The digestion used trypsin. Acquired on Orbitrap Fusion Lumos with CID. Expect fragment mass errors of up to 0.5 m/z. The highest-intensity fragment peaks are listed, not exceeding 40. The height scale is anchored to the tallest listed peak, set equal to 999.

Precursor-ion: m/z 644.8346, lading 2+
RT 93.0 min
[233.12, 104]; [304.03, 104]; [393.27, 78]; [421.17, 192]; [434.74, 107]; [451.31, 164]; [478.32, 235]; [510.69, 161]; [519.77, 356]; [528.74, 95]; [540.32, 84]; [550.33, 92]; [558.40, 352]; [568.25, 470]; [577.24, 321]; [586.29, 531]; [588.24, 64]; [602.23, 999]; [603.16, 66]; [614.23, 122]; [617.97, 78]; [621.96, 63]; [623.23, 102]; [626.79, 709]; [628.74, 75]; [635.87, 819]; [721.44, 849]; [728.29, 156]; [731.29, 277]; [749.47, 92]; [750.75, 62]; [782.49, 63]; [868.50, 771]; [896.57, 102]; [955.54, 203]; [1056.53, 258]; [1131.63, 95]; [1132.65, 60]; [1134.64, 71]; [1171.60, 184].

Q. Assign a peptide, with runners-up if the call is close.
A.
- (tmt)-NTLYFSTDV - 99%

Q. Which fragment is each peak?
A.
  721.44 b4
  635.87 p-H2O^2
  868.50 b5
  568.25 y5
  558.40 b3
  731.29 y6
  1056.53 b7
  955.54 b6
  421.17 y4
  1171.60 b8
  233.12 y2
  550.33 y5-H2O
  540.32 b3-H2O

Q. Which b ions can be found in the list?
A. b3, b4, b5, b6, b7 and b8.